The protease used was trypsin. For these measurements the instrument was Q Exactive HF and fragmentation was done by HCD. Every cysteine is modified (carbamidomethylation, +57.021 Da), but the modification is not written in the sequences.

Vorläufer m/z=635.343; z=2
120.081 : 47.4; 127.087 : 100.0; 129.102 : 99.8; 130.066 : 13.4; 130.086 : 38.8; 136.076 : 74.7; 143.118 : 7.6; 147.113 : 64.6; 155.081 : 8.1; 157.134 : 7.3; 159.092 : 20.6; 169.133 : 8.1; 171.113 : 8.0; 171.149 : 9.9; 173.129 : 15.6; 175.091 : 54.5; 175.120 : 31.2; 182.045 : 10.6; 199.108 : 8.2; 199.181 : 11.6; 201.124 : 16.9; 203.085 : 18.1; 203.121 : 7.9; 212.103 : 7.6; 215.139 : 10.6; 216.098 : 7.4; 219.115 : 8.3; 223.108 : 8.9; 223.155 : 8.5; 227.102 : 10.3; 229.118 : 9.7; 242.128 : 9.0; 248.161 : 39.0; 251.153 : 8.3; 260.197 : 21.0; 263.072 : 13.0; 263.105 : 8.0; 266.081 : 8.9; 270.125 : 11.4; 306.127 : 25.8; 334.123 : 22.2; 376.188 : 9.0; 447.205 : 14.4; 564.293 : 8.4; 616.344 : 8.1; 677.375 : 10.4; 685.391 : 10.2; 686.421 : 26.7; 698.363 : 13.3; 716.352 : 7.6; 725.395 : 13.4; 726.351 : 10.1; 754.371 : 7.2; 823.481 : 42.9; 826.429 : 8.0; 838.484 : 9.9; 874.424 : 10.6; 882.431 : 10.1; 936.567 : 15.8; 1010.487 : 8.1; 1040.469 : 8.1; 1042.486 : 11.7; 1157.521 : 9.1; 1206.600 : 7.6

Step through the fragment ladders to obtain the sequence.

The precursor ion at m/z 635.343 carries charge 2+, so its neutral mass is 1268.671 Da.

Series: y; read from: C-terminus; start: water plus a proton (19.018):
y1 147.113: +128.095 = K
y2 260.197: +113.084 = L/I
y? 686.421: +426.224 = an unread stretch
y? 823.481: +137.060 = H
y? 936.567: +113.086 = L/I
Whole peptide (MH+) minus the last y ion: 333.11 = a gap consistent with M(+15.99) + W

The b series is read from the N-terminus and starts from a proton (1.007):
b2 334.123: +333.116 = a gap consistent with M(+15.99) + W
b3 447.205: +113.082 = L/I
b? 754.371: +307.166 = an unread stretch
b? 882.431: +128.060 = Q
b? 1010.487: +128.056 = Q
Whole peptide (MH+, less water) minus the last b ion: 241.18 = a gap consistent with K + L/I

From b 754.371, y 686.421 and the neutral mass: 170.11 = a gap consistent with A + V, or G + L/I

From these steps alone: <333.116>LH<170.11>QQLK. Mass does not tell L from I, so L stands for either.

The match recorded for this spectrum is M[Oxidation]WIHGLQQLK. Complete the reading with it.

The gap of 333.116 is M[Oxidation]W, calculated 333.115.
The gap of 170.11 is GL, calculated 170.106.
The peptide's calculated mass is 1268.670 Da.

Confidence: near certain, 99%
Ion assignments:
129.102	y1-H2O
130.086	y1-NH3
147.113	y1
159.092	imm(W)
260.197	y2
270.125	b2-CH4SO
306.127	a2
334.123	b2
447.205	b3
686.421	y6
754.371	b6
823.481	y7
882.431	b7
936.567	y8
1010.487	b8